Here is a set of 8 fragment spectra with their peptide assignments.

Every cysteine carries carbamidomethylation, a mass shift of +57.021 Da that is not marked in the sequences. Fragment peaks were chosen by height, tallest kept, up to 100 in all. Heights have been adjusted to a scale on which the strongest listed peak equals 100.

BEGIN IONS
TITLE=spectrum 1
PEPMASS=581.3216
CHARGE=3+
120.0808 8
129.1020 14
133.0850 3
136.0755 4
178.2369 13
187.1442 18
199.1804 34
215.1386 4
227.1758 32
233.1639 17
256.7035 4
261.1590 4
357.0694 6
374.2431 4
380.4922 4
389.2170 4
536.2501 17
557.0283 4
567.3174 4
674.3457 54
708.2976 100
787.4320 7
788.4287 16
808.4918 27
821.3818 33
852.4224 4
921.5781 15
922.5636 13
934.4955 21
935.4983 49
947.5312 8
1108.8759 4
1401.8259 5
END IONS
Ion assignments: 536.2501 y4; 708.2976 y6 +GD; 821.3818 y7 +L; 808.4918 b8; 921.5781 b9 +I
Candidate: IKVGPVVDILGDEMTR
Certainty: fairly high
Other possibilities: -
Explained intensity: 35%
Taxon: Trichoplusia ni
Precursor neutral mass: 1740.943 Da

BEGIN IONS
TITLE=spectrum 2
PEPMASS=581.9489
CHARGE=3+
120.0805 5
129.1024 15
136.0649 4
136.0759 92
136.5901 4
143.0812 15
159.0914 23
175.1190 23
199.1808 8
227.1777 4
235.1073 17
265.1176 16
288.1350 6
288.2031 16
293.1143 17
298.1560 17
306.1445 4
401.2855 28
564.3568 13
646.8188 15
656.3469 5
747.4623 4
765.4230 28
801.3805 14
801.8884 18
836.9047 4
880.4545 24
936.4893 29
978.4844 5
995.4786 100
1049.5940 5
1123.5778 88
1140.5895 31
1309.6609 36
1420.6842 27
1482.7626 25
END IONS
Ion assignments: 175.1190 y1 +R; 288.2031 y2 +L; 401.2855 y3 +L; 564.3568 y4 +Y; 765.4230 y6 +SN; 880.4545 y7 +D; 995.4786 y8 +D; 1123.5778 y9 +K; 1309.6609 y10 +W; 801.3805 y12^2 +YE; 836.9047 y13^2 +A; 143.0812 b2 +AA; 306.1445 b3 +Y; 646.8188 y10-17^2; 1420.6842 y11-18; 288.1350 b3-18; 199.1808 internal-LL-28; 227.1777 internal-LL; 235.1073 internal-AY; 265.1176 internal-YE-28; 293.1143 internal-YE; 136.0759 Y immonium; 159.0914 W immonium; 801.8884 y12^2 13C
Candidate: AAYEWKDDSNYLLR
Certainty: high
Other possibilities: -
Explained intensity: 81%
Taxon: Trichoplusia ni
Precursor neutral mass: 1742.825 Da

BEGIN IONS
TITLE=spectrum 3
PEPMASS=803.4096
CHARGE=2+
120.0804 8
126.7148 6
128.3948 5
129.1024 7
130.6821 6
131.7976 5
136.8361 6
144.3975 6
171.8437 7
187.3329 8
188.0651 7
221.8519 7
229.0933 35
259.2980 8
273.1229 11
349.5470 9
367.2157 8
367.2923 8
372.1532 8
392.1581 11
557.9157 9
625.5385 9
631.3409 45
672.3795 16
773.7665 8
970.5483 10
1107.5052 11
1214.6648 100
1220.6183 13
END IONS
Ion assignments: 672.3795 y6; 970.5483 y9 +ANI; 1214.6648 y11 +PF; 229.0933 b2 +NN; 392.1581 b3 +Y; 120.0804 F immonium
Candidate: NNYPFANIGQLQAR
Certainty: fairly high
Other possibilities: -
Explained intensity: 45%
Taxon: Trichoplusia ni
Precursor neutral mass: 1604.805 Da

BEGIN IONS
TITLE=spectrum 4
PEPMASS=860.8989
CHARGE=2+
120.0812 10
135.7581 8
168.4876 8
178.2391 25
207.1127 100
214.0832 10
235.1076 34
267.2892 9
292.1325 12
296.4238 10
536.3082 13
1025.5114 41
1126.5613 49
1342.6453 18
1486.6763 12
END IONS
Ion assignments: 536.3082 y4; 1025.5114 y9; 1126.5613 y10 +T; 1342.6453 y12 +SE; 1486.6763 y14 +GS; 235.1076 b2 +SF; 292.1325 b3 +G; 207.1127 a2; 120.0812 F immonium
Candidate: SFGSSETSTDSVEFIK
Certainty: fairly high
Other possibilities: -
Explained intensity: 81%
Taxon: Trichoplusia ni
Precursor neutral mass: 1719.783 Da

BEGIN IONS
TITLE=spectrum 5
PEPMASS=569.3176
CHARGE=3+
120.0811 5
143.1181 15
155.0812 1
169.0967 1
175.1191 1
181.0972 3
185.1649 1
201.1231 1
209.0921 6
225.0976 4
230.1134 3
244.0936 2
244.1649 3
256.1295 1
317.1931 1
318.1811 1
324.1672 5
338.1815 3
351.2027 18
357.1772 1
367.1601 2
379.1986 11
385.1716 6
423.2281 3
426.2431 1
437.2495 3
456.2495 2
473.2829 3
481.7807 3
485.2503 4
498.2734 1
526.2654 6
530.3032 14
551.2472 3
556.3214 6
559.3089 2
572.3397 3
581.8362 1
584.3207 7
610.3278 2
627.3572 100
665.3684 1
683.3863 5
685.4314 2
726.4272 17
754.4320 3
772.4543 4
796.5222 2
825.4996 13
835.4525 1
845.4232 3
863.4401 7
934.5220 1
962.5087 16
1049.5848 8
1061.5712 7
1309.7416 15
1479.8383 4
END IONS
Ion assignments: 175.1191 y1 +R; 317.1931 y3 +AA; 473.2829 y5 +GV; 530.3032 y6 +G; 627.3572 y7 +P; 726.4272 y8 +V; 825.4996 y9 +V; 481.7807 y10^2 +H; 1049.5848 y11 +S; 581.8362 y12^2 +I; 1309.7416 y13 +F; 1479.8383 y15 +GI; 610.3278 y7-17; 209.0921 b2-18; 379.1986 b4-18; 526.2654 b5-18; 863.4401 b8-18; 962.5087 b9-18; 1061.5712 b10-18; 256.1295 a3; 155.0812 internal-PG; 201.1231 internal-IS; 225.0976 internal-SH; 318.1811 internal-GIF; 324.1672 internal-SHV; 338.1815 internal-ISH; 437.2495 internal-ISHV; 485.2503 internal-FISH; 120.0811 F immonium
Candidate: EPGIFISHVVPGGVAAR
Certainty: high
Other possibilities: -
Explained intensity: 72%
Precursor neutral mass: 1704.931 Da

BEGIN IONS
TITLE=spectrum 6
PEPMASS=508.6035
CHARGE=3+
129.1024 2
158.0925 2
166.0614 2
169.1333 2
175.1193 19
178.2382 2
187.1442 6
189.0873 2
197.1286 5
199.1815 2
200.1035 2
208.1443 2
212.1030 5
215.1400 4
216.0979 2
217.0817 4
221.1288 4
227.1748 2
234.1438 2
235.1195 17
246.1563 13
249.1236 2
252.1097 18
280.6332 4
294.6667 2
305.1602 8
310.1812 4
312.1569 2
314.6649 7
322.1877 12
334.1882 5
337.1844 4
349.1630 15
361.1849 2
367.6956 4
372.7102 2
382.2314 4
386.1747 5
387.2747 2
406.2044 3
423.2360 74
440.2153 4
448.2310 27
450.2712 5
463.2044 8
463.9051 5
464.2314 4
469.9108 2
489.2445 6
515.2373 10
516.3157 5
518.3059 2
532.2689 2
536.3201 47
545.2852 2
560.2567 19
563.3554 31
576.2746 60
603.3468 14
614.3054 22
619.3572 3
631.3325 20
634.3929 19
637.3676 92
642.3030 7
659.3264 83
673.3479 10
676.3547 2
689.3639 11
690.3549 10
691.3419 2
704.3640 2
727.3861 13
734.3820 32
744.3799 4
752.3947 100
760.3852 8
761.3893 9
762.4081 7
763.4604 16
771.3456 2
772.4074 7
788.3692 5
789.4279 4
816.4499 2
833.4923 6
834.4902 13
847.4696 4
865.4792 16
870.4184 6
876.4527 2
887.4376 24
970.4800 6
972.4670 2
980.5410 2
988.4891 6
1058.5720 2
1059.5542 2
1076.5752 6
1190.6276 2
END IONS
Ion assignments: 175.1193 y1 +R; 322.1877 y2 +F; 423.2360 y3 +T; 536.3201 y4 +L; 637.3676 y5 +T; 752.3947 y6 +D; 865.4792 y7 +I; 1076.5752 y9 +PN; 1190.6276 y10 +N; 197.1286 b2 +VP; 334.1882 b3 +H; 448.2310 b4 +N; 545.2852 b5 +P; 659.3264 b6 +N; 772.4074 b7 +I; 887.4376 b8 +D; 988.4891 b9 +T; 158.0925 y1-17; 305.1602 y2-17; 406.2044 y3-17; 518.3059 y4-18; 619.3572 y5-18; 310.1812 y5-18^2; 734.3820 y6-18; 367.6956 y6-18^2; 847.4696 y7-18; 1058.5720 y9-18; 1059.5542 y9-17; 642.3030 b6-17; 870.4184 b8-17; 970.4800 b9-18; 169.1333 a2; 631.3325 a6; 762.4081 parent^2; 187.1442 internal-TL-28; 189.0873 internal-DT-28; 212.1030 internal-NP; 215.1400 internal-TL; 217.0817 internal-DT; 221.1288 internal-TF-28; 235.1195 internal-PH; 249.1236 internal-TF; 252.1097 internal-HN; 349.1630 internal-PHN; 440.2153 internal-PNID; 463.2044 internal-HNPN; 560.2567 internal-PHNPN
Candidate: VPHNPNIDTLTFR
Certainty: high
Other possibilities: -
Explained intensity: 67%
Taxon: Trichoplusia ni
Precursor neutral mass: 1522.789 Da

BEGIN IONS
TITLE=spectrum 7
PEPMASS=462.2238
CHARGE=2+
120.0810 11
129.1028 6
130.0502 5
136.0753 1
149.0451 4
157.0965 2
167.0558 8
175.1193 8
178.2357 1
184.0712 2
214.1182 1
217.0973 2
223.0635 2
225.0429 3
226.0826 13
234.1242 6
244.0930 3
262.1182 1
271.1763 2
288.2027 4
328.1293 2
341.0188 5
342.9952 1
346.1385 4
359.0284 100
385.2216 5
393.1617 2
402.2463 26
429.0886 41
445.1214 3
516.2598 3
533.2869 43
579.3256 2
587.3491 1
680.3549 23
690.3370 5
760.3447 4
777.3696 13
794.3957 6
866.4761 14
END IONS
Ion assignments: 175.1193 y1 +R; 288.2027 y2 +L; 402.2463 y3 +N; 533.2869 y4 +M; 680.3549 y5 +F; 794.3957 y6 +N; 130.0502 b1 +[Acetyl]-S; 244.0930 b2 +N; 271.1763 y2-17; 385.2216 y3-17; 516.2598 y4-17; 777.3696 y6-17; 226.0826 b2-18; 234.1242 internal-NF-28; 262.1182 internal-NF; 393.1617 internal-NFM; 120.0810 F immonium
Candidate: [Acetyl]-SNFMNLR
Certainty: high
Other possibilities: -
Explained intensity: 45%
Taxon: Trichoplusia ni
Precursor neutral mass: 922.433 Da

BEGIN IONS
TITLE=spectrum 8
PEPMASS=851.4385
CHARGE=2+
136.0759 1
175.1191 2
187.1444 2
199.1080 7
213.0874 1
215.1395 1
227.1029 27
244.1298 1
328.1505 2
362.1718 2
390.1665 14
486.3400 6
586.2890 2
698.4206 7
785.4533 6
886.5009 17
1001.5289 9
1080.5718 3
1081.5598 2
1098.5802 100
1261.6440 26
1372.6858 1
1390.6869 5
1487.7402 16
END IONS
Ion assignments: 175.1191 y1 +R; 486.3400 y4 +VVL; 698.4206 y6 +PD; 785.4533 y7 +S; 886.5009 y8 +T; 1001.5289 y9 +D; 1098.5802 y10 +P; 1261.6440 y11 +Y; 1390.6869 y12 +E; 1487.7402 y13 +P; 215.1395 b2 +LT; 1080.5718 y10-18; 1081.5598 y10-17; 1372.6858 y12-18; 586.2890 b5-18; 187.1444 a2; 199.1080 internal-TP; 213.0874 internal-PD; 227.1029 internal-PE; 328.1505 internal-TPE; 390.1665 internal-PEY; 136.0759 Y immonium
Candidate: LTPEYPDTSPDVVLR
Certainty: high
Other possibilities: -
Explained intensity: 99%
Taxon: Trichoplusia ni
Precursor neutral mass: 1700.862 Da

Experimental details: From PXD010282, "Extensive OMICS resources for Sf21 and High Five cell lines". Organisms in this study: Spodoptera frugiperda and Trichoplusia ni. Proteolysis: trypsin. Charge deconvolution was applied to those fragments whose charge was readable.